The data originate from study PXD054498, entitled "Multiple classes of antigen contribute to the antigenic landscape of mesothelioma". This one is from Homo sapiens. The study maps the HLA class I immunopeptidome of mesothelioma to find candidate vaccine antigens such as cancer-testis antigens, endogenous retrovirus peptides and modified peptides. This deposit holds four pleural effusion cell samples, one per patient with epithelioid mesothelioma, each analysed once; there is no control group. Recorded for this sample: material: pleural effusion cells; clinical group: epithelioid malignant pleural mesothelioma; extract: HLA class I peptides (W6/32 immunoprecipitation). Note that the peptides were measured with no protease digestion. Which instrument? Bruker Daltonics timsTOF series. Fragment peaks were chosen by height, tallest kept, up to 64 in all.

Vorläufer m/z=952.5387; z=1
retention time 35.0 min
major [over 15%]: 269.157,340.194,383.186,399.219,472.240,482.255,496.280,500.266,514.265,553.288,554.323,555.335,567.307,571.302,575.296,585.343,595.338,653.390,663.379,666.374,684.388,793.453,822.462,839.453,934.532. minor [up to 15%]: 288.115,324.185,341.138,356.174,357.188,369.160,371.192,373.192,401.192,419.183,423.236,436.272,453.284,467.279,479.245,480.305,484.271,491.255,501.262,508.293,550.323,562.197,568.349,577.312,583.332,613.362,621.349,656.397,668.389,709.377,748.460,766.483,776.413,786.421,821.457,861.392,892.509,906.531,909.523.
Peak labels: y2 +HL = 269.16, y3 +A = 340.19, y4 +I = 453.28, y5 +T = 554.32, y6 +V = 653.39, y7 +I = 766.48, b4 = 399.22, b5 +T = 500.27, b7 +IA = 684.39, b8 +H = 821.46, y7-H2O = 748.46, b5-H2O = 482.26, b6-H2O = 595.34, b7-H2O = 666.37, a7 = 656.40, a8 = 793.45, precursor-H2O = 934.53, TIAH internal = 423.24, b5 M+1 = 501.26, y5 M+1 = 555.34
Putative peptide: GEIVTIAHL
Match confidence: near certain
Chemical formula: C43H73N11O13 | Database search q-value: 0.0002 | From protein: Coatomer subunit beta' (COPB2, P35606) | Protein positions: 549-557 | Precursor neutral mass: 951.531 Da | Order not shown by the fragments: G1-E2